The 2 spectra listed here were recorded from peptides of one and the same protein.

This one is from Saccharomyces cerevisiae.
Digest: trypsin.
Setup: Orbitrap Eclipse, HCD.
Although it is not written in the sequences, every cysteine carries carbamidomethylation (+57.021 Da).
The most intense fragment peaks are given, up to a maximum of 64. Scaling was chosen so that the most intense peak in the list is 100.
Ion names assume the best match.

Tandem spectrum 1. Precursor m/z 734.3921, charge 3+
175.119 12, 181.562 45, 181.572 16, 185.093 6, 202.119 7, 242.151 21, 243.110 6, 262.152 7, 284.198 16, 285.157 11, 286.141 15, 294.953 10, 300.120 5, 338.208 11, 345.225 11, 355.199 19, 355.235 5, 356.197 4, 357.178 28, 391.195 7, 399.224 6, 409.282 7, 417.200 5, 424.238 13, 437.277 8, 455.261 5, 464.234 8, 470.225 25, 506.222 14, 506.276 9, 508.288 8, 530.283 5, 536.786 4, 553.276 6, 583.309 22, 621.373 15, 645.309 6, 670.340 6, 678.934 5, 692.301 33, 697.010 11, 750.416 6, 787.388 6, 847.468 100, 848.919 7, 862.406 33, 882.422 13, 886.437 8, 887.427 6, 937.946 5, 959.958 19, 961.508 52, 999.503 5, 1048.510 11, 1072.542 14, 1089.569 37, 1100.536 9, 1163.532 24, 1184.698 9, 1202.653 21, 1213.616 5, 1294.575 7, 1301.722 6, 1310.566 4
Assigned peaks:
  847.468 y_7+
  961.508 y_8+
  1089.569 y_9+
  357.178 int. AK[+42.0106]D
  470.225 b_4+
  583.309 b_5+
  1202.653 y_10+
  242.151 int. AK[+42.0106]
  355.199 b_3+
  621.373 y_5+
  286.141 int. K[+42.0106]D
  1072.542 y_9-NH3+
  882.422 b_8-H2O+
  424.238 y_7++
  175.119 y_1+
  345.225 y_3+
  508.288 y_4+
  750.416 y_6+
  670.340 b_6+
  1301.722 y_11+
  243.110 int. QN
  185.093 b_2+
  399.224 int. K[+42.0106]DI
  455.261 int. VLQN
  999.503 b_9+
  417.200 int. DIST
Putative IDs: {"[+42.0106]-AAK[+42.0106]DISTEVLQNPELYGLR": "99%"}

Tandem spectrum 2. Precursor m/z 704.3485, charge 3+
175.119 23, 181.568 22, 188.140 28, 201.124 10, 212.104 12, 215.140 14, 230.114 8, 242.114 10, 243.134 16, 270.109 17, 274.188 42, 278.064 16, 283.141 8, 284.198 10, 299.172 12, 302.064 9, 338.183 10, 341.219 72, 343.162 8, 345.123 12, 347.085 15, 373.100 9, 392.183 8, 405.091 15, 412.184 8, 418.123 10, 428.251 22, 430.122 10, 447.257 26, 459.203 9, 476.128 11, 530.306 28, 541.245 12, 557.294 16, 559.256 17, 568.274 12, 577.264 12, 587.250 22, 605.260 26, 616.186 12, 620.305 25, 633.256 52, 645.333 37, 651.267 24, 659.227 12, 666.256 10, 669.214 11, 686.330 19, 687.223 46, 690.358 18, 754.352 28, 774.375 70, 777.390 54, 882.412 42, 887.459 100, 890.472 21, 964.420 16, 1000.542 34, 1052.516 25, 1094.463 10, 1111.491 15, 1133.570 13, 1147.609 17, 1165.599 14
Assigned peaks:
  887.459 y_7+
  774.375 y_6+
  274.188 y_2+
  645.333 y_5+
  1000.542 y_8+
  530.306 y_4+
  175.119 y_1+
  1147.609 y_9+
  964.420 b_7+
  1111.491 b_8+
  201.124 a_2+
  1094.463 b_8-NH3+
  666.256 b_5+
  459.203 int. CK[+42.0106]Q
  343.162 b_3+
Putative IDs: {"LDNYCK[+42.0106]QFIIEDQQVR": "99%"}

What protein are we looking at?
Chromo domain-containing protein 1 (CHD1, P32657).

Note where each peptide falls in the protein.
AAKDISTEVLQNPELYGLR (2-20), LDNYCKQFIIEDQQVR (242-257).

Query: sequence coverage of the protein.
The coverage comes to 35 of 1468 residues, or 2%.